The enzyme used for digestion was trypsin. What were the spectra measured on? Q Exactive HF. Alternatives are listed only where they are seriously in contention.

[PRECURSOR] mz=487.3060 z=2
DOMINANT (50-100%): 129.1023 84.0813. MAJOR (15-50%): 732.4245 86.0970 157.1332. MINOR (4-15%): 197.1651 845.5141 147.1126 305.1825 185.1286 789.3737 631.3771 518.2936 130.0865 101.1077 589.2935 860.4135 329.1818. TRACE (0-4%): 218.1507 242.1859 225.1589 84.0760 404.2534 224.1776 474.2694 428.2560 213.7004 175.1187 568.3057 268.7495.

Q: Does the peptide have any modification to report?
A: None to report.

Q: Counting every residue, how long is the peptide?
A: Number of residues: 9.

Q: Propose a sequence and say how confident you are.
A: KITLNVSAK
Match probability: 99%

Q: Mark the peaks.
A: y1-H2O (129.10); Imm-K-NH3 (84.08); y7 (732.42); Imm-L/I (86.10); y8 (845.51); y1 (147.11); y3 (305.18); y6 (631.38); y5 (518.29); y1-NH3 (130.09); a1 (101.11); TLN internal (329.18); y2 (218.15); b2 (242.19); b2-NH3 (225.16); y4 (404.25); b2-H2O (224.18)

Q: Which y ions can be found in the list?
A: y1, y2, y3, y4, y5, y6, y7 and y8.